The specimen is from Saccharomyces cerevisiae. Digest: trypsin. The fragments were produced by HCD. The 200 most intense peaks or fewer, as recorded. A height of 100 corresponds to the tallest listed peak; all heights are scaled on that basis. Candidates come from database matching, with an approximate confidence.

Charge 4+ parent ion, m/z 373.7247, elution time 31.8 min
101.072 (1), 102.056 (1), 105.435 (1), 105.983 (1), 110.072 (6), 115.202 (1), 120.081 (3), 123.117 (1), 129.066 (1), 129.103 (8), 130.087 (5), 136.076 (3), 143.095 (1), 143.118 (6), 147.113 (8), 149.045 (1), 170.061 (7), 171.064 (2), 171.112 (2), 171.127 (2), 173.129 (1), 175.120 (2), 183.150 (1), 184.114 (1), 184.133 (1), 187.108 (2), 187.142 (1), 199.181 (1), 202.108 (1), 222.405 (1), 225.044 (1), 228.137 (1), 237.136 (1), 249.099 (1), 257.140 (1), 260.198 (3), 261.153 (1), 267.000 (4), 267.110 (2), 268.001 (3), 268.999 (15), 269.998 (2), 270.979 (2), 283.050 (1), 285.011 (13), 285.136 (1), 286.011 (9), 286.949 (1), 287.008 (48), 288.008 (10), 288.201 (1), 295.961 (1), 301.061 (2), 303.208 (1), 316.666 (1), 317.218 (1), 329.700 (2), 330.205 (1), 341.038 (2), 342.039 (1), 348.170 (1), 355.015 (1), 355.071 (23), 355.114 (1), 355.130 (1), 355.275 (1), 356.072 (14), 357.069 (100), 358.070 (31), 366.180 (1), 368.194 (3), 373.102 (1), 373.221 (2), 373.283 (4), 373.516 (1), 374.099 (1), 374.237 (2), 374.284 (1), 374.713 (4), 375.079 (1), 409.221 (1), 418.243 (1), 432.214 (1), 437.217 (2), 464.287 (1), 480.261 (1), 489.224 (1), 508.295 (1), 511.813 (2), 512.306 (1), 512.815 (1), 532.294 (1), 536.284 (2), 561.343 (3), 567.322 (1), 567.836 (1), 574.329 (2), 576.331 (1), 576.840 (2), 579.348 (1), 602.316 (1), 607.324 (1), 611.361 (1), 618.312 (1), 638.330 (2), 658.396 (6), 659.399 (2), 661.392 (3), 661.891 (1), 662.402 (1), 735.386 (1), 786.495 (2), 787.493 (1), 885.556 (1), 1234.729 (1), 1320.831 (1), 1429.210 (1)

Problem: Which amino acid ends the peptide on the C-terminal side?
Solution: The residue is lysine (K).

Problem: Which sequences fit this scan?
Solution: VAGIEHVKPPGFIK (prob. 0.99)

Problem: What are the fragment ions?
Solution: [(102.056, "immonium E"), (110.072, "immonium H"), (120.081, "immonium F"), (129.103, "y1-18"), (130.087, "y1-17"), (143.118, "a2"), (147.113, "y1"), (171.112, "b2"), (228.137, "b3"), (260.198, "y2"), (329.700, "y6^2"), (330.205, "y6^2 isotope"), (464.287, "y4"), (511.813, "y9^2"), (561.343, "y5"), (567.322, "y10-18^2"), (576.331, "y10^2"), (607.324, "b6"), (658.396, "y6"), (659.399, "y6 isotope"), (661.392, "y12^2"), (661.891, "y12^2 isotope"), (786.495, "y7"), (787.493, "y7 isotope"), (885.556, "y8")]

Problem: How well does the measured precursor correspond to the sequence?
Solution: The calculated value is m/z 373.7225, and the resulting error is +5.9 ppm.

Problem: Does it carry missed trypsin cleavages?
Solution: None present.

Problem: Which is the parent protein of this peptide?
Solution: Succinate/fumarate mitochondrial transporter (SFC1, P33303), residues 44 to 57.

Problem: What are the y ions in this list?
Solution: y1, y2, y4, y5, y6, y7, y8, y9, y10 and y12.